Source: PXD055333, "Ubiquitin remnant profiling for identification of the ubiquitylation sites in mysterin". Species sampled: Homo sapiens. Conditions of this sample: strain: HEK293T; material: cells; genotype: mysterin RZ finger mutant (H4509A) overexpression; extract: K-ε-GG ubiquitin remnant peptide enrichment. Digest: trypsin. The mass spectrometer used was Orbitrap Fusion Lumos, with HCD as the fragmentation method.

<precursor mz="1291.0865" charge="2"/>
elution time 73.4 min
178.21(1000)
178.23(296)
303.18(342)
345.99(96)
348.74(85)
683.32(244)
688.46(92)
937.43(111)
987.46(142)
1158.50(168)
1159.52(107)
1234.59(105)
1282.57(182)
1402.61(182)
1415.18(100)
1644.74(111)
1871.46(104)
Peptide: YTDLDSELK[+114.0429]IMC[+57.0215]TVDHQDQR [90%]
PTMs: a diglycine remnant of ubiquitin on K9 and carbamidomethylation on C12
Molecular formula: C106H169N31O40S2
Theoretical neutral mass: 2580.1585 Da
Error: -0.0 ppm
Explained intensity: 43%
Backbone bonds with an ion: 6 of 19
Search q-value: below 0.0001
Protein match: E3 ubiquitin-protein ligase RNF213 (RNF213, Q63HN8)
Organism: Homo sapiens
Annotation:
y2: 303.18
y5: 683.32
b8: 937.43
y15(2+): 987.46
y9: 1158.50
precursor-NH3(2+): 1282.57
y11: 1402.61
y12: 1644.74